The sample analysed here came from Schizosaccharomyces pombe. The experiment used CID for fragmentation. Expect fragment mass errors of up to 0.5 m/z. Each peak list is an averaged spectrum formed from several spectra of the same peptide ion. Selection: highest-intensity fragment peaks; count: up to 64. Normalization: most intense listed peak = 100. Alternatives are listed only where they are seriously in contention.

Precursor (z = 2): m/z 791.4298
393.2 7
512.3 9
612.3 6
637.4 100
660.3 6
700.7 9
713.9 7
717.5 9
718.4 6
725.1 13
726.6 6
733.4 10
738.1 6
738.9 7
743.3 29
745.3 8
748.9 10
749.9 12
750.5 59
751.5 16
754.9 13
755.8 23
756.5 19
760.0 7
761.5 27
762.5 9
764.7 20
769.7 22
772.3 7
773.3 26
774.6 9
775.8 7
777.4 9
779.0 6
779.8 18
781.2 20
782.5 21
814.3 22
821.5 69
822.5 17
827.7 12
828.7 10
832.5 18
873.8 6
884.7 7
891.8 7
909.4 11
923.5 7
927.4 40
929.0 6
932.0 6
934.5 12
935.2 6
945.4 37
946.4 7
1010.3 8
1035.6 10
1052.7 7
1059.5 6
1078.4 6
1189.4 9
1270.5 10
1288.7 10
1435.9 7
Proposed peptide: GSVSSETIALPFVFK
P(correct): 0.50
Next best: GSVSSETLALPFVFK 0.50
Leucine and isoleucine cannot be told apart here.
Interpreted peaks for the first candidate:
m/z 393.2: y3
m/z 637.4: y5
m/z 733.4: y6-NH3 or a8
m/z 743.3: b8-H2O
m/z 750.5: y6
m/z 751.5: y6 iso1
m/z 761.5: b8
m/z 762.5: b8 iso1
m/z 782.5: precursor-H2O 2+
m/z 814.3: b9-H2O
m/z 821.5: y7
m/z 822.5: y7 iso1
m/z 832.5: b9
m/z 927.4: b10-H2O
m/z 934.5: y8
m/z 945.4: b10
m/z 946.4: b10 iso1
m/z 1035.6: y9
m/z 1288.7: b13
m/z 1435.9: b14